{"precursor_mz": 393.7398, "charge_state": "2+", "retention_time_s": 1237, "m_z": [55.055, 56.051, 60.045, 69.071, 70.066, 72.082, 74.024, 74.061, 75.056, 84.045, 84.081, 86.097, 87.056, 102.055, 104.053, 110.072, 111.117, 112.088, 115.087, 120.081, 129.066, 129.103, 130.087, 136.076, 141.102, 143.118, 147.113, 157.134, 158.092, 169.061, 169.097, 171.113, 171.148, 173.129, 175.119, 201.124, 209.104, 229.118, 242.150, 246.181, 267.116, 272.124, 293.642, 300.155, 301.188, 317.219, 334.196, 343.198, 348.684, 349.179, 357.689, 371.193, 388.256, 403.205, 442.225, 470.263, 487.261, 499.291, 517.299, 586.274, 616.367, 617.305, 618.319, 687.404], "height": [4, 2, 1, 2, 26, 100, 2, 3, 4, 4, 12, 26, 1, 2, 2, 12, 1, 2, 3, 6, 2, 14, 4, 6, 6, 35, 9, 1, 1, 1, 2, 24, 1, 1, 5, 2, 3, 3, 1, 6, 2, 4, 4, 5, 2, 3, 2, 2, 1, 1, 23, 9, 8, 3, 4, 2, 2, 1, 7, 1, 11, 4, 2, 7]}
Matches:
1) VAVEAAVK (confidence 0.99)
PTMs: none | Mass error: +0.4 ppm | Intensity explained: 60% | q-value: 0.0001 | Protein: Pyrophosphate--fructose 6-phosphate 1-phosphotransferase (pfp, Q2RJ41) | Position in protein: 315-322
Peaks accounted for: 72.08 = Imm-V, 84.05 = Imm-E-H2O, 84.08 = Imm-K-NH3, 102.06 = Imm-E, 129.10 = y1-H2O, 130.09 = y1-NH3, 143.12 = a2, 147.11 = y1, 171.11 = b2, 201.12 = internal VE-CO, 229.12 = internal VE, 242.15 = internal AAV, 246.18 = y2, 272.12 = internal EAA, 300.16 = internal AVE, 317.22 = y3, 371.19 = internal AVEA, 388.26 = y4, 470.26 = b5, 499.29 = y5-H2O, 517.30 = y5, 616.37 = y6, 687.40 = y7

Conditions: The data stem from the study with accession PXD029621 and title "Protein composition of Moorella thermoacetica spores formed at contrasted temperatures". Material from Moorella thermoacetica ATCC 39073 was analysed. Sample conditions: strain: ATCC 39073; material: spores; treatment: sporulation at 55 °C; medium: meat liver agar; extract: total spore protein extract. The peptides result from digestion with trypsin. Fragment spectra were generated by HCD and measured on Exactive Plus.